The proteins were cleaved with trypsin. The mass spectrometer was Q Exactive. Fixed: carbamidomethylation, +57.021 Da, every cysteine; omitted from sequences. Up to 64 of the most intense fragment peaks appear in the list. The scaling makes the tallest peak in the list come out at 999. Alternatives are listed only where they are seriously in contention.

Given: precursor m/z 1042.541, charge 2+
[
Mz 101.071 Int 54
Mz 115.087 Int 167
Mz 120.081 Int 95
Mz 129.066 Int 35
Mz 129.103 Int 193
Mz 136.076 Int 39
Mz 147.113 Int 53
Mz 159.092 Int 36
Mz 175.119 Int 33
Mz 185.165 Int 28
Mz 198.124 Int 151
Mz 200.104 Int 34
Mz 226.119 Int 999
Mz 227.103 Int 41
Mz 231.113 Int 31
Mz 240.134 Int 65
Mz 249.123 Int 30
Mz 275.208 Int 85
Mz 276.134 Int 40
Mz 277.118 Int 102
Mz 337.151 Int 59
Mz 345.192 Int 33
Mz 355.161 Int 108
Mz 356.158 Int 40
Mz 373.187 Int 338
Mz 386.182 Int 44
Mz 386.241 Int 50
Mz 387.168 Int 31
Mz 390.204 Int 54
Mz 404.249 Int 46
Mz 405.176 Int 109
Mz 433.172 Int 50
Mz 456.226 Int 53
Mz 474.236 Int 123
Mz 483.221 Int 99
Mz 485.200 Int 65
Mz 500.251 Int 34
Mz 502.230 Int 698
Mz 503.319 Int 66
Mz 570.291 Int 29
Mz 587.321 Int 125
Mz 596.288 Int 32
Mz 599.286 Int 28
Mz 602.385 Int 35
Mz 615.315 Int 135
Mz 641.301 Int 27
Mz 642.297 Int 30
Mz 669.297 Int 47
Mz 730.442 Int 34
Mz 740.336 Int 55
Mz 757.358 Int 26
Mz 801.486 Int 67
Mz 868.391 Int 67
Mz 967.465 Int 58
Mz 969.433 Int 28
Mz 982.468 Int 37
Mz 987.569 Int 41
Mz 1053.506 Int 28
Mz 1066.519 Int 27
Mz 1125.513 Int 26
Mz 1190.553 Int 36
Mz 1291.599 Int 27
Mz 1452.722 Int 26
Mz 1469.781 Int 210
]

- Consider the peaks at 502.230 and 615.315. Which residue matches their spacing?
  Measured gap 113.085 versus residue mass 113.084: a match to leucine or isoleucine (L/I).

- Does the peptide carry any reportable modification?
  No modifications to list.

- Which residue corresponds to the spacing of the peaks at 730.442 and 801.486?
  Gap 71.044: alanine (A), residue mass 71.037.

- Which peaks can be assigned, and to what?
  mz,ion
147.113,y1 +K
275.208,y2 +K
404.249,y3 +E
503.319,y4 +V
602.385,y5 +V
730.442,y6 +Q
801.486,y7 +A
987.569,y8 +W
1469.781,y12
226.119,b2 +PQ
373.187,b3 +F
502.230,b4 +E
615.315,b5 +I
129.103,y1-H2O
386.241,y3-H2O
356.158,b3-NH3
485.200,b4-NH3
198.124,a2
345.192,a3
474.236,a4
587.321,a5
200.104,int AQ
227.103,int PE
249.123,int FE-CO
276.134,int QF
277.118,int FE
337.151,int PEQ-H2O
355.161,int PEQ
386.182,int QWA
387.168,int QFE-H2O
390.204,int FEI
405.176,int QFE
483.221,int PEQQ
669.297,int PEQQW
740.336,int PEQQWA
101.071,imm(Q)
120.081,imm(F)
159.092,imm(W)

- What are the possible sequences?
  1) PQFEIPEQQWAQVVEKK | almost certain, 99%

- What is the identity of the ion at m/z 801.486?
  That's y7 at m/z 801.486, in other words the last 7 residues (AQVVEKK), charge 1+.